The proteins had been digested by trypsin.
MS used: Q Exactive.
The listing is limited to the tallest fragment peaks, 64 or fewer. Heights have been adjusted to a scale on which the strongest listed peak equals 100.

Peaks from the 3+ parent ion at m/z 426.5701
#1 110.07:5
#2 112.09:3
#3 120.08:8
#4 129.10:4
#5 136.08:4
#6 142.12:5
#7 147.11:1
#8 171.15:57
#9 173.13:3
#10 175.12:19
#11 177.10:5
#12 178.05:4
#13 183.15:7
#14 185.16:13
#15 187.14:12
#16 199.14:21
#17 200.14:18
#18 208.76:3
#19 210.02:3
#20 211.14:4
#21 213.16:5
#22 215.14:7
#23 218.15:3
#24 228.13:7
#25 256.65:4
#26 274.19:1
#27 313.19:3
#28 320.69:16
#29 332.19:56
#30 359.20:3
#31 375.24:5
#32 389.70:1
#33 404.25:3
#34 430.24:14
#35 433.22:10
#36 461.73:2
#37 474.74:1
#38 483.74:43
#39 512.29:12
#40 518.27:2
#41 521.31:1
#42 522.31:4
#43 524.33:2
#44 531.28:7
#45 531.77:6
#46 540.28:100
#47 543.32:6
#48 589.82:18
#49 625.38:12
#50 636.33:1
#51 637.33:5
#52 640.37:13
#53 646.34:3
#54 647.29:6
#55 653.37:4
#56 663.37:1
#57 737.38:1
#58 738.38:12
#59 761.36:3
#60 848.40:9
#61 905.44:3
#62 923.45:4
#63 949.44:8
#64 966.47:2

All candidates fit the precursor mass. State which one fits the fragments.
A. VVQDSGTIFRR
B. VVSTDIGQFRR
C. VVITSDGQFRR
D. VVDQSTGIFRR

C. Totals of matched b and y ions: 4 for A, 6 for B, 10 for C and 4 for D.

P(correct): 0.99
Annotated peaks:
- y9^2, 540.28
- a2, 171.15
- y5^2, 332.19
- y8^2, 483.74
- b2, 199.14
- y1, 175.12
- y10^2, 589.82
- VI-CO internal, 185.16
- IT-CO internal, 187.14
- y7^2, 433.22
- y7-NH3, 848.40
- y8-NH3, 949.44
- immonium F, 120.08
- y9-H2O^2, 531.28
- IT internal, 215.14
- y9-NH3^2, 531.77
- VI internal, 213.16
- y6-NH3, 761.36
- y5-NH3, 646.34
- immonium R-NH3, 112.09
- y8, 966.47
- y5, 663.37
- y8-H2O^2, 474.74
- y6^2, 389.70